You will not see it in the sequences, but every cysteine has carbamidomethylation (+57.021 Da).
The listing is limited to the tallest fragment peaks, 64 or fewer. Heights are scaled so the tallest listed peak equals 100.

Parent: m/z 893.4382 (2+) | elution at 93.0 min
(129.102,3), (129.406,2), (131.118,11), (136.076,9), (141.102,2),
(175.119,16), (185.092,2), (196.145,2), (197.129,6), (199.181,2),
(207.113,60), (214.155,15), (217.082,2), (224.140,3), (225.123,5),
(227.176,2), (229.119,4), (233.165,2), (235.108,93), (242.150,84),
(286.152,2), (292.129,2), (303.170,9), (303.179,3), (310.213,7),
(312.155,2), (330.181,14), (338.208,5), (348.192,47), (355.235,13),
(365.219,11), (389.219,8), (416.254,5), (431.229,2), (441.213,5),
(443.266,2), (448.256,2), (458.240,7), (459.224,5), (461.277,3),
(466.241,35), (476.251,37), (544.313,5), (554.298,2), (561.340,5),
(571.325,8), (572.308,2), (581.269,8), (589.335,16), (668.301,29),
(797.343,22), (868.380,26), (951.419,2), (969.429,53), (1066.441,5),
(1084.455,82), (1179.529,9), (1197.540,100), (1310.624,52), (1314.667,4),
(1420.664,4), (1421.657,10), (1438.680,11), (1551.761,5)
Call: SFLQIIDTAESDYQR, probability 0.99
Modifications: none
Formula: C78H120N20O28
Monoisotopic mass: 1784.8581 Da
Explained intensity: 90%
Backbone bonds with an ion: 13 of 14
Annotated peaks:
ion	m/z
immonium Y	136.076
y1	175.119
int. II-CO	199.181
a2	207.113
int. LQ-CO	214.155
int. DT	217.082
int. II	227.176
int. ID	229.119
b2	235.108
int. LQ	242.150
y2-NH3	286.152
int. YQ	292.129
y2	303.179
b3-H2O	330.181
b3	348.192
int. LQI	355.235
int. FLQ	389.219
a4	448.256
b4-H2O	458.240
b4-NH3	459.224
y3	466.241
b4	476.251
a5	561.340
b5-H2O	571.325
b5-NH3	572.308
y4	581.269
b5	589.335
y5	668.301
y6	797.343
y7	868.380
y8-H2O	951.419
y8	969.429
y9-H2O	1066.441
y9	1084.455
y10-H2O	1179.529
y10	1197.540
y11	1310.624
y12-H2O	1420.664
y12-NH3	1421.657
y12	1438.680
y13	1551.761

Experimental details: Enzyme: trypsin. Measurements were performed with Q Exactive as the instrument.